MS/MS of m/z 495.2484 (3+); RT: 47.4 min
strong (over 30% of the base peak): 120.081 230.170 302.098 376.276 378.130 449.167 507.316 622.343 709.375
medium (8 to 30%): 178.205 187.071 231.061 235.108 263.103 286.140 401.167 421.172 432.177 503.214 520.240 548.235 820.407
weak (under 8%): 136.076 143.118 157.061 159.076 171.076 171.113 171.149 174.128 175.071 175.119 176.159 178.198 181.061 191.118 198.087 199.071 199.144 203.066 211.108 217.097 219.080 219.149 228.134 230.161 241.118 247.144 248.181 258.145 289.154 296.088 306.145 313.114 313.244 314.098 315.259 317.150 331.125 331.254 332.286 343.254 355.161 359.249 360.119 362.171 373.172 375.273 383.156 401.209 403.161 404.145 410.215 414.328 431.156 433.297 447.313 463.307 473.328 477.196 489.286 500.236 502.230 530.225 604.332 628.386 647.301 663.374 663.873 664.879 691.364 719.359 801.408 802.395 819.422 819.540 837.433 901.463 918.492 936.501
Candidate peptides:
  FDDAVVQSDMK(tmt), probability 0.99
Mods: a TMT 6/10/11-plex tag on K11; Precursor mass error: +0.4 ppm; Intensity explained: 79%; Backbone bonds with an ion: 9 of 10; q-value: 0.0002; Protein: Heat shock cognate 71 kDa protein (Hspa8, P63017); Protein positions: 78-88; Protein's organism: Mus musculus; Neutral mass: 1482.723 Da; Order not fixed by the main ion series: F1-D2
Assigned peaks:
mz,ion
376.276,y1
507.316,y2
120.081,immonium F
378.130,b3
709.375,y4
449.167,b4
230.170,whole tag
622.343,y3
302.098,int DDA
401.167,int DDAV
548.235,b5
263.103,b2
520.240,a5
820.407,y5-NH3
286.140,int DAV
421.172,a4
235.108,a2
187.071,int DA
231.061,int DD
691.364,y4-H2O
228.134,int VQ
837.433,y5
410.215,y5-H2O++
143.118,int AV-CO
819.422,y5-H2O
171.113,int AV
431.156,b4-H2O
203.066,int SD
159.076,int DA-CO
313.114,int QSD-H2O
918.492,y6-H2O
604.332,y3-H2O
530.225,b5-H2O
175.071,int SD-CO
359.249,y1-NH3
936.501,y6
171.149,int VV-CO
360.119,b3-H2O
647.301,b6
331.125,int QSD
199.144,int VV

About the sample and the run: Species of origin: Mus musculus. Sample conditions: run type: fraction series; material: liver; genotype: Hlcs floxed; time: 24 h fasted; tmt mix: eGFP-injected control and iCre-injected Hlcs liver knockout; fraction: 7. The protease here was trypsin. The peptide ions were fragmented by HCD; the mass spectrometer was Orbitrap Fusion Lumos.